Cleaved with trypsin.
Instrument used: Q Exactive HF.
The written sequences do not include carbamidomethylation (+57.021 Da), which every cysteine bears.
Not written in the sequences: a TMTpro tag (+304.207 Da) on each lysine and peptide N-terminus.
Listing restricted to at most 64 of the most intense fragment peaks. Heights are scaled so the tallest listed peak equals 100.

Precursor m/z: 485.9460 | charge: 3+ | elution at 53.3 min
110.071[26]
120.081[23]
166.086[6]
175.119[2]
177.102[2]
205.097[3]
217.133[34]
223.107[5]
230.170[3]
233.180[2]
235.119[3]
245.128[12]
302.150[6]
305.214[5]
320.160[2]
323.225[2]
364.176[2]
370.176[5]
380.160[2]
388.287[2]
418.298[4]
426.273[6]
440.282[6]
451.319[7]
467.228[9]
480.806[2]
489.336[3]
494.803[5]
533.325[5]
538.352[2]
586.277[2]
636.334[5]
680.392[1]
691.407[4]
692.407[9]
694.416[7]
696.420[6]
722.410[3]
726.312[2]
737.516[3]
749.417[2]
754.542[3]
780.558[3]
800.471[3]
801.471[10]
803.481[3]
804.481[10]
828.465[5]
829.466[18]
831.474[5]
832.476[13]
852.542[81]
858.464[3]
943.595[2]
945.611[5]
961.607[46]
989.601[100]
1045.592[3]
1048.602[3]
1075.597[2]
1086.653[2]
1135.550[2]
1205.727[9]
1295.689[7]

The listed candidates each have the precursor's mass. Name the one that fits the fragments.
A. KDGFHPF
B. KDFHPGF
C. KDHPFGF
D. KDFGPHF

C
b and y ions with a match: 3 for A, 5 for B, 8 for C and 3 for D.

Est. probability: 0.99
Peaks accounted for: imm H (110.07) | imm F (120.08) | y1 (166.09) | y2-H2O (205.10) | PF-CO internal (217.13) | y2 (223.11) | HP internal (235.12) | PF internal (245.13) | PFG internal (302.15) | intact tag (305.21) | y3 (370.18) | y4 (467.23) | b1 (737.52) | b2 (852.54) | a3 (961.61) | b3 (989.60) | b4 (1086.65)